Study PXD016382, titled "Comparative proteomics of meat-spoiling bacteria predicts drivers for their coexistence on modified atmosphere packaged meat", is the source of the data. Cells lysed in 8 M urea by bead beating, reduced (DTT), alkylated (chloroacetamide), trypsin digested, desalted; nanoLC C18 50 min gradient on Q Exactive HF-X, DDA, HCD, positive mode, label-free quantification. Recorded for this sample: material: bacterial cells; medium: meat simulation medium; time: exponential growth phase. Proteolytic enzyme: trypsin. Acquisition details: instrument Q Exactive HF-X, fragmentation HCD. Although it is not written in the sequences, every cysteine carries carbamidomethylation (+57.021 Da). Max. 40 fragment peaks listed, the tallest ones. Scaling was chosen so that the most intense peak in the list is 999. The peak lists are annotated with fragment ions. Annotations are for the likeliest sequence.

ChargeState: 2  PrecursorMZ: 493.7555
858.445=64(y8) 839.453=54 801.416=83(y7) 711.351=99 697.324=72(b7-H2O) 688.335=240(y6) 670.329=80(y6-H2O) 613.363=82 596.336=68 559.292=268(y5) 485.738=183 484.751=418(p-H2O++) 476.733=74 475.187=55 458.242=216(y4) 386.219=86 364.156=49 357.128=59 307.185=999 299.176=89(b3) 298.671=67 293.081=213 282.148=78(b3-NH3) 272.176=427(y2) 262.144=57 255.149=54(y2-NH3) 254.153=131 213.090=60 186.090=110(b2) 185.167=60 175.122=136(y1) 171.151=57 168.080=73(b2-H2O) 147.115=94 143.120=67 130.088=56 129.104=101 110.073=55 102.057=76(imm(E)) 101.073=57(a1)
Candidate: QGIETGEPR [99%]
Formula: C40H67N13O16; Calculated mass: 985.4829 Da; Mass error: +13.7 ppm; Cleavages seen: 7 of 8; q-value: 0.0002; Taxon: Brochothrix thermosphacta; Precursor neutral mass: 985.496 Da; Stretches of unproven order: G6-E7